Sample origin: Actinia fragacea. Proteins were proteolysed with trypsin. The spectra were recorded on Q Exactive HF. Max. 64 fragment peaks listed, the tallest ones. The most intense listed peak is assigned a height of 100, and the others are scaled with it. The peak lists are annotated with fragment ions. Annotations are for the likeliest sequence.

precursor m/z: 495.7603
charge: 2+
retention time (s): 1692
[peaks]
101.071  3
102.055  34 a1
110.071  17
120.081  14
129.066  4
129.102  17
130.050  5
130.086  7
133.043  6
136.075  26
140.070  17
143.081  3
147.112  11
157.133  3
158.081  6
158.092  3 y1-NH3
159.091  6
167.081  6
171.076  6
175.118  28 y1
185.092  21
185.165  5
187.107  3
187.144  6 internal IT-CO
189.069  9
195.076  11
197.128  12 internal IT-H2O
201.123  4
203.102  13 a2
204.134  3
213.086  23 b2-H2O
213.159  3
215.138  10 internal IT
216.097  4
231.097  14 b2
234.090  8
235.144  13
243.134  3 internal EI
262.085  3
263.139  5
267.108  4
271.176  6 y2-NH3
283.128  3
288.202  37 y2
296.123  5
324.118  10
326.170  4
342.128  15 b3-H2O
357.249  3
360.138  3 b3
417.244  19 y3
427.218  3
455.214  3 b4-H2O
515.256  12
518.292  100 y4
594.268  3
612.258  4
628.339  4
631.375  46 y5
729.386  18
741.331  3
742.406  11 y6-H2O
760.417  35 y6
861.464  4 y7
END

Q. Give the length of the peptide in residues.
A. 8 residues in total.

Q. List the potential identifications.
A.
1) ETEITELR (confidence 0.99)

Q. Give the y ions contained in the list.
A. y1, y2, y3, y4, y5, y6 and y7.

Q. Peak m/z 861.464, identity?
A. The ion at m/z 861.464 is y7, corresponding to the last 7 residues (TEITELR), charge 1+.